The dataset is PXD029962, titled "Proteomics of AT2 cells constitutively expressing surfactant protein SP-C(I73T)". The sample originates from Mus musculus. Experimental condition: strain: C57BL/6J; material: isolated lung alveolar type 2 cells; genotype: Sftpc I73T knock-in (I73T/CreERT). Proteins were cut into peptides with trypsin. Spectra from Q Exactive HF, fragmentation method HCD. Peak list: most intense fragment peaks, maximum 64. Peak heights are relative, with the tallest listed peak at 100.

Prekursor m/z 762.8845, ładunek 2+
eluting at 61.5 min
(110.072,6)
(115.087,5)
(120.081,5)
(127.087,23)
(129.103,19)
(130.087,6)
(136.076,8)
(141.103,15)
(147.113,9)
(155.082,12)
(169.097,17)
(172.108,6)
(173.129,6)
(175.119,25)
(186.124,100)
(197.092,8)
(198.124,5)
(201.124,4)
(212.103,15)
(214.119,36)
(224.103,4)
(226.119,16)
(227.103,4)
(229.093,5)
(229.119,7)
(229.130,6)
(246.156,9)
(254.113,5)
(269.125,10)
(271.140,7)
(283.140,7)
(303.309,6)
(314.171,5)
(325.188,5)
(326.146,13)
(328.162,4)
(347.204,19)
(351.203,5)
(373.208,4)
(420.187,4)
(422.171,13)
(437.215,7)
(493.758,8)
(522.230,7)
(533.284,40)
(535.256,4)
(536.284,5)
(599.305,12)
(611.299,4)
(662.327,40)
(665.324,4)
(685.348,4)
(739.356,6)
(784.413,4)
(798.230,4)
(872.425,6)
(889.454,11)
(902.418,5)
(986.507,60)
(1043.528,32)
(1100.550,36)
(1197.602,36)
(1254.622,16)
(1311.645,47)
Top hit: NVGGPGGPQVEWTAR (0.99)
Calculated mass: 1523.7481 Da | Share of listed intensity explained: 78% | From protein: Myosin-14 (Myh14, Q6URW6) | Residues the ladder does not order: N1-V2, Q9-V10
Labelled peaks: 186.124 = a2 | 986.507 = y8 | 1311.645 = y13 | 662.327 = y5 | 533.284 = y4 | 214.119 = b2 | 1197.602 = y11 | 1100.550 = y10 | 1043.528 = y9 | 175.119 = y1 | 127.087 = internal GP-CO | 347.204 = y3 | 226.119 = internal PQ | 1254.622 = y12 | 212.103 = internal GGP | 155.082 = internal GP | 599.305 = y11 2+ | 889.454 = y7 | 269.125 = internal GGPG | 246.156 = y2 | 197.092 = b2-NH3 | 493.758 = y8 2+ | 522.230 = b7-NH3 | 283.140 = internal GPQ | 229.119 = internal VE | 271.140 = b3 | 437.215 = internal PGGPQ | 229.130 = y2-NH3 | 872.425 = y7-NH3 | 254.113 = b3-NH3 | 198.124 = internal PQ-CO | 536.284 = internal PGGPQV | 325.188 = internal PQV | 201.124 = internal VE-CO | 328.162 = b4